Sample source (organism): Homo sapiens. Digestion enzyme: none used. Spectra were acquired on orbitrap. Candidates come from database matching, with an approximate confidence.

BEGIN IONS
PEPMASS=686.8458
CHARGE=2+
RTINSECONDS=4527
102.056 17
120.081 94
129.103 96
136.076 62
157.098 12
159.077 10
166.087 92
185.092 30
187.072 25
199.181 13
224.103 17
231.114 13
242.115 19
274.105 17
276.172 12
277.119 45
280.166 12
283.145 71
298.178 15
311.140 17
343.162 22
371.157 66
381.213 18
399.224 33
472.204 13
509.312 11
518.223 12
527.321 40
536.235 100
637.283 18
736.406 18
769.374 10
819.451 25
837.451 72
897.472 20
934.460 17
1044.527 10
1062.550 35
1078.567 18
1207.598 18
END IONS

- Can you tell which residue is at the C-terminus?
  Phenylalanine, symbol F.

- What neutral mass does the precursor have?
  The value is 1371.677 Da, the product of (m/z − 1.00728) and 2.

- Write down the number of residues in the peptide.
  The peptide is 12 residues long.

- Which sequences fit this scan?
  #1 YFKPSLTPSGEF - high, 99%

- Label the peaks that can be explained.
  102.06 immonium E, 120.08 immonium F, 136.08 immonium Y, 157.10 internal-PS-CO, 159.08 internal-GE-CO, 166.09 y1+, 185.09 internal-PS, 187.07 internal-GE, 224.10 internal-PSG-H2O, 242.12 internal-PSG, 274.11 internal-SGE, 276.17 internal-FK, 277.12 y2-H2O+, 280.17 internal-PSL-H2O, 283.15 a2+, 298.18 internal-PSL, 311.14 b2+, 343.16 internal-TPSG, 371.16 internal-PSGE, 399.22 internal-PSLT, 518.22 y5-H2O+, 536.24 y5+, 637.28 y6+, 736.41 b6+, 819.45 b7-H2O+, 837.45 b7+, 934.46 y9+, 1044.53 y10-H2O+, 1062.55 y10+, 1078.57 b10+, 1207.60 b11+

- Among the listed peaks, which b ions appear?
  b2, b6, b7, b10 and b11.

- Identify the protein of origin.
  Nuclear pore complex protein Nup153 (NUP153, P49790), residues 382 to 393.

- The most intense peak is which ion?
  m/z: 536.235 | Ion: y5+ | Description: the last 5 residues (PSGEF), charge 1+